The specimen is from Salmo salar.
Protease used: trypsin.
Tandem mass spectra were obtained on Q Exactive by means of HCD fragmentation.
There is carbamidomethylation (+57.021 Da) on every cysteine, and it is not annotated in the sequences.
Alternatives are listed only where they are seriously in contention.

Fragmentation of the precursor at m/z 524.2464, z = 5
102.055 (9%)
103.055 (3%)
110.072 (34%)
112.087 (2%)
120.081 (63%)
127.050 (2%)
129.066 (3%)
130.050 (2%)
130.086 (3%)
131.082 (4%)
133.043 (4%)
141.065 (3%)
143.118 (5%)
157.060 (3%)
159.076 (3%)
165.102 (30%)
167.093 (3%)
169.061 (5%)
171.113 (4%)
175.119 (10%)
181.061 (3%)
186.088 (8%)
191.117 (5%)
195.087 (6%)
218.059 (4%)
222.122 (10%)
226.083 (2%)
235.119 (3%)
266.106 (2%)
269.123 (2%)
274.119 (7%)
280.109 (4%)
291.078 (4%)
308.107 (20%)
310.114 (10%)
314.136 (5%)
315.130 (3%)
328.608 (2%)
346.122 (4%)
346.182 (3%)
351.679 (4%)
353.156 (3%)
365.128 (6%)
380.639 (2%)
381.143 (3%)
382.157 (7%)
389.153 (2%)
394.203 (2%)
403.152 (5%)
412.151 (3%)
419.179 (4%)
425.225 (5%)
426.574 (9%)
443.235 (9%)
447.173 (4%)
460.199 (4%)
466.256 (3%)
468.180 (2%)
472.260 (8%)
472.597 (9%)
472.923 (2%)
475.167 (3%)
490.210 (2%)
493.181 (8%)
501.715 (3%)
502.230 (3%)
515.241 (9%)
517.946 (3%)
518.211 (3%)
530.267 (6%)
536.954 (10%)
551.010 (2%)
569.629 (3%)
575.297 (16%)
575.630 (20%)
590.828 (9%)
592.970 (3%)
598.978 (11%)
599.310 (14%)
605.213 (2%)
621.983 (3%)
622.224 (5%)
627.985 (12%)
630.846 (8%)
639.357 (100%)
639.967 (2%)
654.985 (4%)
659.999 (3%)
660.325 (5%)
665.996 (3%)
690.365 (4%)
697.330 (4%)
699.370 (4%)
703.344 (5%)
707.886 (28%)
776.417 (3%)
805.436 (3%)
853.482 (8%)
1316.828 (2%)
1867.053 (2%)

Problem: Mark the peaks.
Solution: 175.12 y1 +R, 346.18 y3 +GN, 443.24 y4 +P, 222.12 y4++, 530.27 y5 +S, 853.48 y8 +PLL, 590.83 y11++ +GNR, 639.36 y12++ +P, 426.57 y12+++, 707.89 y13++ +H, 472.26 y13+++, 776.42 y14++ +H, 517.95 y14+++, 536.95 y15+++ +G, 575.30 y16+++ +D, 598.98 y17+++ +A, 627.99 y18+++ +S, 666.00 y19+++ +N, 308.11 b2 +FC, 365.13 b3 +G, 493.18 b4 +Q, 622.22 b5 +E, 425.23 y4-H2O, 630.85 y12-NH3++, 699.37 y13-NH3++, 280.11 a2, 131.08 int(SA-CO), 141.07 int(SA-H2O), 159.08 int(SA), 167.09 int(GH-CO), 186.09 int(GQ), 195.09 int(GH), 218.06 int(CG), 235.12 int(HP), 269.12 int(PGN), 310.11 int(DGH), 315.13 int(GQE), 447.17 int(DGHH), 102.06 immonium E, 110.07 immonium H, 112.09 immonium R-NH3, 120.08 immonium F, 133.04 immonium C(cam), 472.60 y13+++ 13C, 575.63 y16+++ 13C, 599.31 y17+++ 13C

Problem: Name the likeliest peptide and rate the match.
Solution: FCGQENSADGHHPGNRPLLSPGNR
Posterior probability: 99%
Other contenders: -

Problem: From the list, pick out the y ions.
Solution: y1, y3, y4, y5, y8, y11, y12, y13, y14, y15, y16, y17, y18 and y19.